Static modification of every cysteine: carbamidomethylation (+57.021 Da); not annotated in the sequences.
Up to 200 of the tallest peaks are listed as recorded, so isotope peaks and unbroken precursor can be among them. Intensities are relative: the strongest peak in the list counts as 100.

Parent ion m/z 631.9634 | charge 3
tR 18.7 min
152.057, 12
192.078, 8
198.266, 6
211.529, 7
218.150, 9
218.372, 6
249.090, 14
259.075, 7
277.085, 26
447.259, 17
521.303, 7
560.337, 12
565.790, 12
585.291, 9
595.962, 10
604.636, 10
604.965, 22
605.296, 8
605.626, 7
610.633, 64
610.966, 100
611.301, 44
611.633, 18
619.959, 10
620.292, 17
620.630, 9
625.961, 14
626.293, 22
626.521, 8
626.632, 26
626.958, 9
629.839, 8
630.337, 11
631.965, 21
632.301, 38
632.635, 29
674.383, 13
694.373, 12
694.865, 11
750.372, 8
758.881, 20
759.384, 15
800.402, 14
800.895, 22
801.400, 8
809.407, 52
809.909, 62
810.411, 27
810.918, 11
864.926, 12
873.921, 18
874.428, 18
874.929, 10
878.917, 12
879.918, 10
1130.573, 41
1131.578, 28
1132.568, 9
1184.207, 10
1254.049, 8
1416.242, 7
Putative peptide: M(+15.99)ETEEKPTEENLTQAK
Reliability: high, 99%
Lower-ranked matches: none in contention
Modifications: oxidation on M1
Formula: C77H128N20O33S
Precursor error: +0.5 ppm
Explained intensity: 78%
Backbone bonds with an ion: 9 of 15
Species: Ferrimicrobium acidiphilum
Observed mass: 1892.868 Da
Stretches of unproven order: P7-E10, T13-Q14, A15-K16
Explained peaks:
218.150 → y2
249.090 → a2
259.075 → b2-H2O
277.085 → b2
447.259 → y4
560.337 → y5
565.790 → y10(2+)
610.633 → precursor-CH4SO(3+)
610.966 → precursor-CH4SO(3+)+i
611.301 → precursor-CH4SO(3+)+2i
611.633 → precursor-CH4SO(3+)+3i
625.961 → precursor-H2O(3+)
626.293 → precursor-NH3(3+)
626.632 → precursor-NH3(3+)+i
629.839 → y11(2+)
630.337 → y11(2+)+i
631.965 → precursor(3+)
632.301 → precursor(3+)+i
632.635 → precursor(3+)+2i
674.383 → y6
750.372 → y13-NH3(2+)
758.881 → y13(2+)
759.384 → y13(2+)+i
800.402 → y14-H2O(2+)
800.895 → y14-NH3(2+)
801.400 → y14-NH3(2+)+i
809.407 → y14(2+)
809.909 → y14(2+)+i
810.411 → y14(2+)+2i
810.918 → y14(2+)+3i
864.926 → y15-H2O(2+)
873.921 → y15(2+)
874.428 → y15(2+)+i
874.929 → y15(2+)+2i
1130.573 → y10
1131.578 → y10+i

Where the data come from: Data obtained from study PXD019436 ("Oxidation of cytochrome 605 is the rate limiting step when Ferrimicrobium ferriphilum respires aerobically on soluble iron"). Sample organism: Ferrimicrobium acidiphilum DSM 19497. Digest: trypsin. How were the spectra acquired? On Orbitrap Fusion, using HCD.